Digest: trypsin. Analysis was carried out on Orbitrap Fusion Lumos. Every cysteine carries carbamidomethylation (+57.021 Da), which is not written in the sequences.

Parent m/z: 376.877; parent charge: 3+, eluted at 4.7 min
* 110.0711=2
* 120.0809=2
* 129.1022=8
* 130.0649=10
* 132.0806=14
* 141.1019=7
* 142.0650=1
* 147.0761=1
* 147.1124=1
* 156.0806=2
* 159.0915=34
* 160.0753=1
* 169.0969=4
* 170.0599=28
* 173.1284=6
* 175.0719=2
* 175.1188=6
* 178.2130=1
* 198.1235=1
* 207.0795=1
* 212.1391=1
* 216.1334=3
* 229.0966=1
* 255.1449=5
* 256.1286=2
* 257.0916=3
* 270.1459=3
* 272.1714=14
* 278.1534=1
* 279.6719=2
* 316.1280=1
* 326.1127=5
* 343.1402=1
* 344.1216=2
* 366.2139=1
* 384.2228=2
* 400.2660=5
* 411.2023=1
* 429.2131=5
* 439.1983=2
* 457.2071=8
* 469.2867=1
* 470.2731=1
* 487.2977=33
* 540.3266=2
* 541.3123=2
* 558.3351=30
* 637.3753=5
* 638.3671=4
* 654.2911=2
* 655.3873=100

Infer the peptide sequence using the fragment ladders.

The precursor appears at m/z 376.877 with charge 3+; its neutral mass is 1127.609 Da.

Stepping through the y ions from the C-terminus, beginning from water plus a proton (19.018):
y1 175.1188: +156.1010 = R
y2 272.1714: +97.0526 = P
y3 400.2660: +128.0946 = K
y4 487.2977: +87.0317 = S
y5 558.3351: +71.0374 = A
y6 655.3873: +97.0522 = P
MH+ - last y ion: 473.23 = a gap (residues unknown)

Together the steps give [gap 473.23]PASKPR, with each open stretch written as its mass.

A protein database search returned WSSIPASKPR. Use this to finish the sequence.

WSSI accounts for the 473.23 gap (calc. 473.227).
The whole peptide comes to 1127.609 Da, against 1127.609 measured.

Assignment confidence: confident
Fragment matches:
y1	175.12
y2	272.17
y3	400.27
y4	487.30
y5	558.34
y5(2+)	279.67
y6	655.39
y2-NH3	255.14
y4-H2O	469.29
y4-NH3	470.27
y5-H2O	540.33
y5-NH3	541.31
y6-H2O	637.38
y6-NH3	638.37
b3-H2O	343.14
internal-PA-CO	141.10
internal-SS-CO	147.08
internal-PA	169.10
internal-SS	175.07
internal-SK-H2O	198.12
internal-SK	216.13
internal-PAS	256.13
internal-PASK	384.22
Imm-W	159.09